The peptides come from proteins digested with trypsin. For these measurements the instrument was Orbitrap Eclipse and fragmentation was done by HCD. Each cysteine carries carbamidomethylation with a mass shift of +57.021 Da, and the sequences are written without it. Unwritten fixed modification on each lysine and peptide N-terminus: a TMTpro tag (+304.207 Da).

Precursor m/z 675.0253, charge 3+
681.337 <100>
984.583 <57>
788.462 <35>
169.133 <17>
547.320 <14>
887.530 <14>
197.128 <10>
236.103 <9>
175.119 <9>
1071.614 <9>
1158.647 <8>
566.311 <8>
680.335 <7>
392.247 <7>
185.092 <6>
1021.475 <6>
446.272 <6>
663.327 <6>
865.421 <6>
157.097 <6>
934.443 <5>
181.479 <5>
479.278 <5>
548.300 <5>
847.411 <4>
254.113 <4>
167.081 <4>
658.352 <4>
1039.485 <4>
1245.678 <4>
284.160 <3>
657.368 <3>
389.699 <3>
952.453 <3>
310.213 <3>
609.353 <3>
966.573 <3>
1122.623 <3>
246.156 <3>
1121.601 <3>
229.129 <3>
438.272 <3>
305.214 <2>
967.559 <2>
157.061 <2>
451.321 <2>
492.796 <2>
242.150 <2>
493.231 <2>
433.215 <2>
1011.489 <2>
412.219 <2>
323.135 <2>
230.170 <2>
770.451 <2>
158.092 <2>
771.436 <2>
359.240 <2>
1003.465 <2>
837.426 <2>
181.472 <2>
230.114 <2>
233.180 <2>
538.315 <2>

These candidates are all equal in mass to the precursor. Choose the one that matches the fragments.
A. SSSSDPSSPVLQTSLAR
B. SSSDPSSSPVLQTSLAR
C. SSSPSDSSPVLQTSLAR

Selected: B, SSSDPSSSPVLQTSLAR.

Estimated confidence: 99%
Fragment annotation: 157.10 = internal PS-CO; 158.09 = y1-NH3; 167.08 = internal PS-H2O; 169.13 = internal PV-CO; 175.12 = y1; 185.09 = internal PS; 197.13 = internal PV; 229.13 = y2-NH3; 230.11 = internal QT; 242.15 = internal LQ; 246.16 = y2; 284.16 = internal SPV; 305.21 = cleaved tag; 310.21 = internal PVL; 359.24 = y3; 392.25 = b1; 438.27 = internal PVLQ; 446.27 = y4; 479.28 = b2; 492.80 = y9²⁺; 538.32 = a3; 547.32 = y5; 548.30 = b3-H2O; 566.31 = b3; 657.37 = y6-H2O; 658.35 = y6-NH3; 663.33 = b4-H2O; 681.34 = b4; 770.45 = y7-H2O; 771.44 = y7-NH3; 788.46 = y7; 837.43 = a6; 847.41 = b6-H2O; 865.42 = b6; 887.53 = y8; 934.44 = b7-H2O; 952.45 = b7; 966.57 = y9-H2O; 967.56 = y9-NH3; 984.58 = y9; 1011.49 = a8; 1021.48 = b8-H2O; 1039.49 = b8; 1071.61 = y10; 1158.65 = y11; 1245.68 = y12